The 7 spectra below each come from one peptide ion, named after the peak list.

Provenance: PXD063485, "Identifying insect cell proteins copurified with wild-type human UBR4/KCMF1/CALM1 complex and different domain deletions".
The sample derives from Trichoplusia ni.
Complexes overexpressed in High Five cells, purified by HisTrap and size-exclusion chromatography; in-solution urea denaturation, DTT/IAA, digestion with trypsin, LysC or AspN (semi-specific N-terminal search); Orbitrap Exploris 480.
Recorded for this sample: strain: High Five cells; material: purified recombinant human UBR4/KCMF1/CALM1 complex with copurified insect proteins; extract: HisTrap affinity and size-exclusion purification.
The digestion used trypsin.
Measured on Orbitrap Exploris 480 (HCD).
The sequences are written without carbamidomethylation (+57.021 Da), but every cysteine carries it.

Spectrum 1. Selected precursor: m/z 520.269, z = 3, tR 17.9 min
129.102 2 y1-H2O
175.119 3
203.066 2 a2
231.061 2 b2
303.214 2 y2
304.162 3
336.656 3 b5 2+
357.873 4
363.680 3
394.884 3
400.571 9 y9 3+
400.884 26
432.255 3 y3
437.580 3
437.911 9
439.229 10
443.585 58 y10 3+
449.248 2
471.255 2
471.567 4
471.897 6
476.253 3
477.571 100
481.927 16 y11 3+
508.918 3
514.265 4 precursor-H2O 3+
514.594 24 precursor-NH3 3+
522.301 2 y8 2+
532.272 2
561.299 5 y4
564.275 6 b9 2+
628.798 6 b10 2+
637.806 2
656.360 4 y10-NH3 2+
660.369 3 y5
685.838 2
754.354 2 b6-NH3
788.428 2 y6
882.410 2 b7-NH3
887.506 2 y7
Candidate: DDERRVQVEERK, 99%
Molecular formula: C62H107N23O24 | Source protein: Uncharacterized abhydrolase domain-containing protein DDB_G0269086-like (LOC113499605, A0A7E5W617)

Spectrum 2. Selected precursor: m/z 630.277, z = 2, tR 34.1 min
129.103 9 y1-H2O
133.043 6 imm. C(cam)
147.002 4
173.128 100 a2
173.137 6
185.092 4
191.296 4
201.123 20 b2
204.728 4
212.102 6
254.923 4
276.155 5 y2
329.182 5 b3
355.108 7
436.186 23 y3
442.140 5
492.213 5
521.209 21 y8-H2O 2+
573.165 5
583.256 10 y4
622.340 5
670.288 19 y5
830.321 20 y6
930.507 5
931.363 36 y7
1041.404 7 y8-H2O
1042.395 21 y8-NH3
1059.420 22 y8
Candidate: TVQTCSFCEK, 90%
Molecular formula: C51H82N14O19S2 | Source protein: Zinc finger protein 268-like isoform X2 (LOC113505527, A0A7E5WV93)

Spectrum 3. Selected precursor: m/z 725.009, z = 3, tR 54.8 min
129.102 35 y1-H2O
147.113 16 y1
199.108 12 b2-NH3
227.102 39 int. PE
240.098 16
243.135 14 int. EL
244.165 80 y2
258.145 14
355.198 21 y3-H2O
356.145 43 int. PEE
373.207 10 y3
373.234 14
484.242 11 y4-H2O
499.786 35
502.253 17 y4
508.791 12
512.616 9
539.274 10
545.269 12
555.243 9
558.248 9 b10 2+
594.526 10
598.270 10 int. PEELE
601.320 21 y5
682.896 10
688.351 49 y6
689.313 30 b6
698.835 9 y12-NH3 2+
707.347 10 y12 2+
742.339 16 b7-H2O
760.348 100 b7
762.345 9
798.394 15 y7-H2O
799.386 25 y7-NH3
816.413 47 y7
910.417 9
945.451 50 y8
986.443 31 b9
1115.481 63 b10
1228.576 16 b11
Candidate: KSESQEAPEELEQSVEEPK, 99%
Molecular formula: C90H145N23O39 | Source protein: Nucleolar protein 58 (LOC113501219, A0A7E5WD37)

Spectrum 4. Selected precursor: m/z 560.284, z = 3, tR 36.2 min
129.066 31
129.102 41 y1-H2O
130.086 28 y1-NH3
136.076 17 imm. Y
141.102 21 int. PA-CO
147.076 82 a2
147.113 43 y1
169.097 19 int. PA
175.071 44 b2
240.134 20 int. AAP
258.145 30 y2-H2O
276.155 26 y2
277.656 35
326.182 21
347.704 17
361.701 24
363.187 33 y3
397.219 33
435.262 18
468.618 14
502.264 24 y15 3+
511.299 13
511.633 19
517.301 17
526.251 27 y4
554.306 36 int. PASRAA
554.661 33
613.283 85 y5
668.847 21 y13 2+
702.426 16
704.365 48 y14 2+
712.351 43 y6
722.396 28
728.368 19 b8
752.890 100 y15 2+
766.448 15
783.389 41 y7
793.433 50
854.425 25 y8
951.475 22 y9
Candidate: SSPASRAAPAAVSYSEK, 99%
Molecular formula: C71H115N21O26 | Source protein: ubiquitinyl hydrolase 1 (LOC113501340, A0A7E5WC24)

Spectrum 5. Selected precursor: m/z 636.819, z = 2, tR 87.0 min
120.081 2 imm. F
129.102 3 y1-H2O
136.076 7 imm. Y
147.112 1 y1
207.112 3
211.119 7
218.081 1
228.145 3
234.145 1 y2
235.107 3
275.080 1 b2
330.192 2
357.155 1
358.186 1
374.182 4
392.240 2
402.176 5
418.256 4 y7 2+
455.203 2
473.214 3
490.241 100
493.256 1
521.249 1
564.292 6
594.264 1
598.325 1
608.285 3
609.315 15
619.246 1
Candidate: CNYFIEIVSK, 90%
Molecular formula: C58H89N13O17S | Source protein: Tight junction protein ZO-1-like isoform X1 (LOC113499368, A0A7E5W4N3)

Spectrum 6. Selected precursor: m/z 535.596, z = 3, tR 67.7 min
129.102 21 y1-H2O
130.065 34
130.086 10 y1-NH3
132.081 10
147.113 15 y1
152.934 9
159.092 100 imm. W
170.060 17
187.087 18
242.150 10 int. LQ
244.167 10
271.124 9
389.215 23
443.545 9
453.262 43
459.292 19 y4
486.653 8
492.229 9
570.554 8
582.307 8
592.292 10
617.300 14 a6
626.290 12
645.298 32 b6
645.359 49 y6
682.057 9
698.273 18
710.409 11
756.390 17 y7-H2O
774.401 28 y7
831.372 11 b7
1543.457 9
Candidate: KADSGWWEGELQAK, 90%
Molecular formula: C72H105N19O23 | Source protein: Intersectin-1-like isoform X1 (LOC113491637, A0A7E5V896)

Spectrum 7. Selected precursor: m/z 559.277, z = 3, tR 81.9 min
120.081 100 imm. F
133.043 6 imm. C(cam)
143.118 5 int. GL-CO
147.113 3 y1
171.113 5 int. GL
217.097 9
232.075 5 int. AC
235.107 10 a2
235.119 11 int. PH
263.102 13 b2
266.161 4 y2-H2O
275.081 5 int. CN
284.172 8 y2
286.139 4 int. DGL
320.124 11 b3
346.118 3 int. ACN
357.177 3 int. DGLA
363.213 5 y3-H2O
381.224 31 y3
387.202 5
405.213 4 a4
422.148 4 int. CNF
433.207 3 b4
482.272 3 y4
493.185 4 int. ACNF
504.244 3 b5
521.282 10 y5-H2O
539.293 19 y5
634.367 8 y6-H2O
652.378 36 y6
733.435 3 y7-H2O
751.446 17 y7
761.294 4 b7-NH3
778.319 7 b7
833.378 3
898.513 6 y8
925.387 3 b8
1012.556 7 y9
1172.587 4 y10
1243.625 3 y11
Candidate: FDGLACNFVLGTPHK, 90%
Molecular formula: C76H114N20O21S | Source protein: Protein purity of essence (LOC113494523, A0A7E5VK81)